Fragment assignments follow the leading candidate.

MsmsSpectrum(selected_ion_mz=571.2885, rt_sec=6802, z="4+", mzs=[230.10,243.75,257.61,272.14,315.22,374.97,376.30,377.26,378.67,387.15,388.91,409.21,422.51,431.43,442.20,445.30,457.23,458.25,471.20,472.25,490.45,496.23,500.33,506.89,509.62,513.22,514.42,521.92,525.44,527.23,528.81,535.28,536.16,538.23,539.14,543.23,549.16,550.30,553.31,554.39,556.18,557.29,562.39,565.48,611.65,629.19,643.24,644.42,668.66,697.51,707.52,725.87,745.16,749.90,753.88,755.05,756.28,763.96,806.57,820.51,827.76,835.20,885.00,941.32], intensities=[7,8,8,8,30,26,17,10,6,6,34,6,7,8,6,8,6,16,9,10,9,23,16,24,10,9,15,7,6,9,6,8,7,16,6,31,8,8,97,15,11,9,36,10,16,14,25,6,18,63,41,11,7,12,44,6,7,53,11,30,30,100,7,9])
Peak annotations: y2 272.14; y3 409.21; y4 496.23; y5 643.24; y6 756.28; y6 2+ 378.67; y11 2+ 668.66; y12 2+ 697.51; y13 2+ 753.88; y14 2+ 827.76; b2 514.42; b2 2+ 257.61; b3 629.19; b3 2+ 315.22; b4 2+ 388.91; b5 2+ 445.30; b10 2+ 707.52; b11 2+ 763.96; b12 2+ 820.51; y5 13C 644.42
Peptide candidates:
1. [+229.1629]-FHDFLGDSWGILFSHPR, carrying a sodium ion in place of a proton (+21.982 Da) at an undetermined site, good, 90%
From protein: Peroxiredoxin-6 (Prdx6, O08709)
Position in protein: 25-41
Observed mass: 2281.125 Da

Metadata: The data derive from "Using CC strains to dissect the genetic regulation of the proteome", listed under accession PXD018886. Derived from Mus musculus. Sample conditions: material: liver; strain: Collaborative Cross inbred strains (mixed); mixed: 10 Collaborative Cross mice of both sexes plus pooled reference channel. Digest: trypsin. Setup: Orbitrap Fusion Lumos, CID. Fragment masses are of low resolution, good to about 0.5 m/z.